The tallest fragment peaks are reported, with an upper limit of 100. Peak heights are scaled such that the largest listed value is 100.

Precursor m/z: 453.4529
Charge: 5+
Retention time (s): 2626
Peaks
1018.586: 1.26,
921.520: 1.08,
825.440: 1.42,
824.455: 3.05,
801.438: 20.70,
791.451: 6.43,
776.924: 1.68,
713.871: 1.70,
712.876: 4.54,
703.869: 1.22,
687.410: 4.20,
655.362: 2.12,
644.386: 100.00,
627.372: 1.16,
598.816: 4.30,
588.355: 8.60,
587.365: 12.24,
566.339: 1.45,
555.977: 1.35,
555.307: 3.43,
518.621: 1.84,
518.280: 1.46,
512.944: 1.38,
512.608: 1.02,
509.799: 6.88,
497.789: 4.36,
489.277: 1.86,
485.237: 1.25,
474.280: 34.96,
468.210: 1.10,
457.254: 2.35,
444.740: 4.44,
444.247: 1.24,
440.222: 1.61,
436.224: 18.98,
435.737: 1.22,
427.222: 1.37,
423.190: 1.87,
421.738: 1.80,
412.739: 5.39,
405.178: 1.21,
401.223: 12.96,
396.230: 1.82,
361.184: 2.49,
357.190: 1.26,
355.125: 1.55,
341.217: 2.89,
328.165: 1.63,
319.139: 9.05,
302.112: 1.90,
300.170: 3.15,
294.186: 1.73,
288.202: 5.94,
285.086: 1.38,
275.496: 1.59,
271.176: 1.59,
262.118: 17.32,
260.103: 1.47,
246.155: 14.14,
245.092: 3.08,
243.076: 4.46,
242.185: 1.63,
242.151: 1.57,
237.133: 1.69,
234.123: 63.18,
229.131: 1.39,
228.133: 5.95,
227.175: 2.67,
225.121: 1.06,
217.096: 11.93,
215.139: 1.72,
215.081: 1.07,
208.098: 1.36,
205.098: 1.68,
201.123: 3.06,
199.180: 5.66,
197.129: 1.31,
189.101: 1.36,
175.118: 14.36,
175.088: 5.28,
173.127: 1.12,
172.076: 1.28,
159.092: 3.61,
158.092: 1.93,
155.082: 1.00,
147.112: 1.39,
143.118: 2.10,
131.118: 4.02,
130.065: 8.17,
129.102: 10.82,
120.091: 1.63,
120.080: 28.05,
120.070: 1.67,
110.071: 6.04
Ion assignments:
m/z 175.12: y1
m/z 246.16: y2
m/z 588.36: y5
m/z 110.07: imm(H)
m/z 412.74: y7(2+)
m/z 712.88: y13(2+)
m/z 497.79: y9(2+)
m/z 598.82: y11(2+)
m/z 687.41: y6
m/z 555.31: y10(2+)
m/z 824.46: y15-H2O(2+)
m/z 361.18: y3
m/z 655.36: y12(2+)
m/z 158.09: y1-NH3
m/z 489.28: y4
m/z 776.92: y14(2+)
m/z 275.50: y7(3+)
m/z 242.15: b2
m/z 518.28: y14(3+)
m/z 229.13: y2-NH3
m/z 555.98: y15(3+)
m/z 485.24: b4
m/z 703.87: y13-H2O(2+)
m/z 468.21: b4-NH3
m/z 225.12: b2-NH3
Possible identities: {"LQNEILKDLSDGIHVVKDAR": "99%"}
Molecular formula: C98H167N29O32 | Calculated mass: 2262.2332 Da | Intensity explained: 17% | Protein: Cytoskeleton-associated protein 4 (CKAP4, Q07065) | Location: 207-226 | Order taken from the database: L1-Q2, N3-E4, G12-I13

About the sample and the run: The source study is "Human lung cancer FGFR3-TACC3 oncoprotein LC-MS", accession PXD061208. Species sampled: Homo sapiens. Experimental condition: strain: A549; material: cell lysate immunoprecipitate; genotype: FGFR3 overexpression; extract: anti-FLAG immunoprecipitation. Digestion of the proteins employed trypsin. Setup: Orbitrap Exploris 480, HCD.